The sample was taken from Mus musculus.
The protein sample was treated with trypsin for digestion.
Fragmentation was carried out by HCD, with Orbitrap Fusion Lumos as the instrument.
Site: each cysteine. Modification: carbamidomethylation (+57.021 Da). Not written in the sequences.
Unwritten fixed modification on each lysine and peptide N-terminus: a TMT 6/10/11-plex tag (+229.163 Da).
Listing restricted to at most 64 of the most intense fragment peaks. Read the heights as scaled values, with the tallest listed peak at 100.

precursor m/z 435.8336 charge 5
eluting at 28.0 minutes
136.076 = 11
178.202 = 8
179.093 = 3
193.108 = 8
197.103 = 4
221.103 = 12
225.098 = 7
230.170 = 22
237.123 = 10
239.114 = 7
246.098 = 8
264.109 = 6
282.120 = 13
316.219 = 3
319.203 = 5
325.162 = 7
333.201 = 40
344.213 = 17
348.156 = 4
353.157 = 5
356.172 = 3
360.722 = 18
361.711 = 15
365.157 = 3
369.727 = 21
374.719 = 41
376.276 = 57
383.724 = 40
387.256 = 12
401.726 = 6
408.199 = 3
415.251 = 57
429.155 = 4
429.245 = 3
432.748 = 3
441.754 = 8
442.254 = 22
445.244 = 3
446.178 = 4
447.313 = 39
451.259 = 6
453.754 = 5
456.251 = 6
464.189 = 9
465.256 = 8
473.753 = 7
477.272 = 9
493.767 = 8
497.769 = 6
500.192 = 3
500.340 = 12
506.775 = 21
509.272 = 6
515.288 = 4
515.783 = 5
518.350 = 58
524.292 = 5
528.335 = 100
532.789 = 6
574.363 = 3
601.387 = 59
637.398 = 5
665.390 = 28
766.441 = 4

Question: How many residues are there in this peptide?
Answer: Its length is 16 residues.

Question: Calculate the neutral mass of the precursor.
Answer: Take the m/z, subtract 1.00728, multiply what remains by 5, and you get 2174.132 Da.

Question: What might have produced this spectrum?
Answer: NAIHTYTQAGSHM[Oxidation]AAK (highly likely, 95%)

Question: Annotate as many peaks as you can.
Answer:
136.076 → Y immonium
197.103 → int SH-28
221.103 → int HT-18
225.098 → int SH
230.170 → tag ion
239.114 → int HT
264.109 → int GSH-18
282.120 → int GSH
316.219 → a1
333.201 → b4^2
344.213 → b1
353.157 → int AGSH
369.727 → y5-64^2
374.719 → b5-18^2
376.276 → y1
383.724 → b5^2
387.256 → a2
401.726 → y5^2
415.251 → b2
429.155 → int GSHM[Oxidation]
441.754 → y7-64^2
445.244 → y6^2
447.313 → y2
456.251 → b6-18^2
465.256 → b6^2
473.753 → y7^2
477.272 → y8-64^2
500.340 → a3
506.775 → b7-18^2
509.272 → y8^2
515.783 → b7^2
518.350 → y3
528.335 → b3
601.387 → y4-64
637.398 → a4
665.390 → b4
766.441 → b5